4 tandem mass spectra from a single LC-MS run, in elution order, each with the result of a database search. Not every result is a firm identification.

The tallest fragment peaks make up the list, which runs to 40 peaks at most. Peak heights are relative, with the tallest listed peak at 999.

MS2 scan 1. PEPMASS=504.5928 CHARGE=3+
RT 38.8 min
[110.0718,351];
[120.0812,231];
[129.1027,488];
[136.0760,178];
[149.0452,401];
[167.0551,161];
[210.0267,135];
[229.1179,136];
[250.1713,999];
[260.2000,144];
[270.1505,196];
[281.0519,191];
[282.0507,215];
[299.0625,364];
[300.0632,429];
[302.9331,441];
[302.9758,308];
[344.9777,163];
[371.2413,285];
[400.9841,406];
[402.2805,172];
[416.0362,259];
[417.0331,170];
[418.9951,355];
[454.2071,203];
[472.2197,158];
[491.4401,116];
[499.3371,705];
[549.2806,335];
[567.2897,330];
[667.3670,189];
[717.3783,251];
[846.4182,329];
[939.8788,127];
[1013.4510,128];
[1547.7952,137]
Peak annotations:
ion	m/z
y3+	402.2805
y4+	499.3371
y4++	250.1713
y6+	717.3783
y7+	846.4182
b5+	454.2071
b6+	567.2897
b10+	1013.4510
y1-H2O+	129.1027
b6-H2O+	549.2806
imm H	110.0718
Best match: ASAHSIVECDPVRK (fairly confident, 90%)
Calculated mass: 1510.7562 Da; Mass error: +0.2 ppm

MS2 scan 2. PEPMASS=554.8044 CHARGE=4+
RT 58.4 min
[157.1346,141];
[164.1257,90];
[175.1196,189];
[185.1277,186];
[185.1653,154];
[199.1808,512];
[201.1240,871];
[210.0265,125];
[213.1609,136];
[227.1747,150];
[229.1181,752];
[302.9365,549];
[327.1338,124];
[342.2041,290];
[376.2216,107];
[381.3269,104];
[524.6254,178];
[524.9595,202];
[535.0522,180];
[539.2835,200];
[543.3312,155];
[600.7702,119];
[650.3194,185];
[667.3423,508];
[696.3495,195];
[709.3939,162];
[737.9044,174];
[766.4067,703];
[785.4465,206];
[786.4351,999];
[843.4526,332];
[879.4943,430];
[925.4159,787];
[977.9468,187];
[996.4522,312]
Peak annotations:
ion	m/z
y1+	175.1196
y5+	543.3312
y7+	785.4465
y13++	709.3939
y14++	737.9044
y15++	786.4351
y15+++	524.6254
y16++	843.4526
b2+	227.1747
a2+	199.1808
y15+++ isotope	524.9595
Best match: ILATMNPGGDFGKKELSPALR as its M+1 isotope (fairly confident, 90%)
Calculated mass: 2214.1831 Da

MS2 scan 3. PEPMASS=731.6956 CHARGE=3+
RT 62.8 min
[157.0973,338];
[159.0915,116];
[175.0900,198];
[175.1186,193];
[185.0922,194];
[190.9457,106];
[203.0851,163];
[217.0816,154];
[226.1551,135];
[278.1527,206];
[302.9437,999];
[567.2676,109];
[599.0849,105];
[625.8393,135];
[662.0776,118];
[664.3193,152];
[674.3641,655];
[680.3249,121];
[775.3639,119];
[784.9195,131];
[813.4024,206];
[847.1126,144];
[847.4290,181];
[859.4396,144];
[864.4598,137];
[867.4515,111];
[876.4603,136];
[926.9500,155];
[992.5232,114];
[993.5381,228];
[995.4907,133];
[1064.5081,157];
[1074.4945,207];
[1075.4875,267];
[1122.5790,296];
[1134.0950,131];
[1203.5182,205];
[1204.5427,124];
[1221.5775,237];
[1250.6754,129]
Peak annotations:
ion	m/z
y2+	278.1527
y7+	876.4603
y13++	813.4024
y16++	995.4907
b2+	203.0851
b5+	567.2676
b6+	664.3193
b10+	1203.5182
y7-NH3+	859.4396
a2+	175.0900
Best match: MALNHPYFNDLDNQIKKM as its M+1 isotope (fairly confident, 90%)
Calculated mass: 2191.0554 Da

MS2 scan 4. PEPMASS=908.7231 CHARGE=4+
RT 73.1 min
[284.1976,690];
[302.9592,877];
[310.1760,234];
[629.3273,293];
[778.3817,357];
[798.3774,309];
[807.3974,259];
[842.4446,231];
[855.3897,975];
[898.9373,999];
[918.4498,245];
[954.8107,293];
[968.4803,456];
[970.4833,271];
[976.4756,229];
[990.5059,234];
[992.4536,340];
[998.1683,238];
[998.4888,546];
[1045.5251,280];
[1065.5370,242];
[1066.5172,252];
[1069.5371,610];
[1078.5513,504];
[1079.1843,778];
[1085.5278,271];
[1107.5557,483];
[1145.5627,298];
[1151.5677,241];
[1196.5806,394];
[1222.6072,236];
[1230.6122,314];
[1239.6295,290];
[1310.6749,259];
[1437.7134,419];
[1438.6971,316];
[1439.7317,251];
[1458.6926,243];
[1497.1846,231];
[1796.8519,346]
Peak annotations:
ion	m/z
y10+	1230.6122
y12+	1458.6926
y13++	778.3817
y16+	1796.8519
y16++	898.9373
y19++	1045.5251
b3+	284.1976
y14-NH3++	798.3774
Best match: LGLLGALMAEDGVRGSPPVPSGPPMEEDGLRWTPK as its M+2 isotope (tentative, 60%)

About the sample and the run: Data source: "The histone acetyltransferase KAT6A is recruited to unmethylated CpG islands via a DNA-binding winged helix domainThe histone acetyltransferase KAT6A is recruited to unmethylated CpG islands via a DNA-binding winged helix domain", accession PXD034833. Sample: Homo sapiens. The sample: strain: HEK293; material: cells; extract: FLAG immunoprecipitation. The digestion used trypsin. Setup: Q Exactive HF, HCD.